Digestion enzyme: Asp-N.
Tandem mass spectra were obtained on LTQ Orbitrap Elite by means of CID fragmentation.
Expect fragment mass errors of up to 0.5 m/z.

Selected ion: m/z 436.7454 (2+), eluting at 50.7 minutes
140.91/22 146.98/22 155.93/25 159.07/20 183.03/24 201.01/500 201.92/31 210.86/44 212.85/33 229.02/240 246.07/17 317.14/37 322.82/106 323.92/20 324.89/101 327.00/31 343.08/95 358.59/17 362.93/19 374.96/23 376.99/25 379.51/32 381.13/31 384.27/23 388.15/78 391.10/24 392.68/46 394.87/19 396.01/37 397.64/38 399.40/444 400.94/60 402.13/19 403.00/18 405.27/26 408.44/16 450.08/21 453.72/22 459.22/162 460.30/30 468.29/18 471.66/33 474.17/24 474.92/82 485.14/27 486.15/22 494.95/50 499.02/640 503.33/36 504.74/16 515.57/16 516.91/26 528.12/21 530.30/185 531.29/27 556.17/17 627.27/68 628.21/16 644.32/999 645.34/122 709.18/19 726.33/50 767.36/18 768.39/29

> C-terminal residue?
K, that is, lysine.

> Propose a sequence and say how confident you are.
DINAAAAVK
Assignment confidence: near certain, 99%
Close rivals: -

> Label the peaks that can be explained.
146.98 (y_1), 201.01 (a_2), 229.02 (b_2), 317.14 (y_3), 322.82 (y_7²⁺), 343.08 (b_3), 388.15 (y_4), 459.22 (y_5), 460.30 (y_5 isotope), 485.14 (b_5), 530.30 (y_6), 531.29 (y_6 isotope), 556.17 (b_6), 644.32 (y_7), 645.34 (y_7 isotope), 726.33 (b_8)

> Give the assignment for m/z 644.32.
The ion y_7 gives the peak at m/z 644.32; it corresponds to the last 7 residues (NAAAAVK), charge 1+.

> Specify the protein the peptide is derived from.
V-type proton ATPase subunit B (vma2, P31411), residues 6 to 14.

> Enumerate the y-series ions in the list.
y1, y3, y4, y5, y6 and y7.

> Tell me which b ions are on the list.
b2, b3, b5, b6 and b8.